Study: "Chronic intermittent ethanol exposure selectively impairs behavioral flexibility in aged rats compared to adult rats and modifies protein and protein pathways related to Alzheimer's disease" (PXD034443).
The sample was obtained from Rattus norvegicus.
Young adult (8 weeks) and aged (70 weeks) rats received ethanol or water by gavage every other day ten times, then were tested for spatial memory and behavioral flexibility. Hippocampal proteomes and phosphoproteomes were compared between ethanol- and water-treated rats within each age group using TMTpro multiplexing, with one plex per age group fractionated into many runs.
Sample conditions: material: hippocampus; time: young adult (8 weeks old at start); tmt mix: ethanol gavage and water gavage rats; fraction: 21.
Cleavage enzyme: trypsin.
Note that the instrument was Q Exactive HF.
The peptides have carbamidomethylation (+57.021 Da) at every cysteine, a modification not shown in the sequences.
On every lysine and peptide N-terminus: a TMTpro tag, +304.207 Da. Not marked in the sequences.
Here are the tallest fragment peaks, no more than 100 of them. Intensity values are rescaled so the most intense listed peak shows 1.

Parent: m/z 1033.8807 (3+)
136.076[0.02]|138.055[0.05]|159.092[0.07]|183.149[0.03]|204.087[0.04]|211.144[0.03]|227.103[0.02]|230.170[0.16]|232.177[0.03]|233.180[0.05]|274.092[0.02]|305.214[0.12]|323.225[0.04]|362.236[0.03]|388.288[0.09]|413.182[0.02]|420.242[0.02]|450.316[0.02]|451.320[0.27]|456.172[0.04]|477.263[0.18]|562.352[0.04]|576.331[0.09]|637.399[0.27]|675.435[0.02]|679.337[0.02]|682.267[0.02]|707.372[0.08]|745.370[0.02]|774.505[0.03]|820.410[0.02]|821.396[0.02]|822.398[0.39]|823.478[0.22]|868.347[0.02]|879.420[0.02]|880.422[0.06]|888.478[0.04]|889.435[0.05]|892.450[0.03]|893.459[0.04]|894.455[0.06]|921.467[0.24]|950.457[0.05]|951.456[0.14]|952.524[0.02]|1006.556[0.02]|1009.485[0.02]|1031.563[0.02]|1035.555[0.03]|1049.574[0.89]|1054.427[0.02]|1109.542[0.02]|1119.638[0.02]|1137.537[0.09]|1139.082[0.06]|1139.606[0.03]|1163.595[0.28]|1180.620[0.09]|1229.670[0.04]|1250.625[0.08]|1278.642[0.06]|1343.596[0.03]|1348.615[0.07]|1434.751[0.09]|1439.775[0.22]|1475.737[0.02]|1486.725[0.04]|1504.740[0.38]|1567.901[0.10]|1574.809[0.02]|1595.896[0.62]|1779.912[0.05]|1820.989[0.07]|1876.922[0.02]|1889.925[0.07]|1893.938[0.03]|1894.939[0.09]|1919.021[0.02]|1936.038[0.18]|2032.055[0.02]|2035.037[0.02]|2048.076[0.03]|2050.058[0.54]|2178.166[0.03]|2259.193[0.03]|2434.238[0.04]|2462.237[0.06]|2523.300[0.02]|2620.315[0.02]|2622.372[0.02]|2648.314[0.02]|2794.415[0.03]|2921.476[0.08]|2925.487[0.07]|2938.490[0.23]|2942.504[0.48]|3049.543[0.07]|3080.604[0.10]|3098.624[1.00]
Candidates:
1. GDVMDVIEKPENDPEWWK [high, 99%]
Elemental formula: C122[13C]21H218N26[15N]6O41S; Mass error: -0.1 ppm; Share of listed intensity explained: 48%; Organism: Rattus norvegicus; Observed mass: 3098.620 Da
Explained peaks: [(159.092, "immonium W"), (227.103, "internal-PE"), (305.214, "intact tag"), (362.236, "b1"), (413.182, "internal-PEW"), (451.320, "y1"), (456.172, "internal-PEND"), (477.263, "b2"), (562.352, "internal-EK"), (576.331, "b3"), (637.399, "y2"), (675.435, "internal-IEK"), (682.267, "internal-PENDPE"), (707.372, "b4"), (774.505, "internal-VIEK"), (822.398, "b5"), (823.478, "y3"), (921.467, "b6"), (952.524, "y4"), (1031.563, "y5-H2O"), (1049.574, "y5"), (1139.082, "b15++"), (1163.595, "b8"), (1278.642, "y7"), (1486.725, "y9-H2O"), (1504.740, "y9"), (1567.901, "a9"), (1595.896, "b9"), (1919.021, "b12-NH3"), (1936.038, "b12"), (2048.076, "y11-H2O")]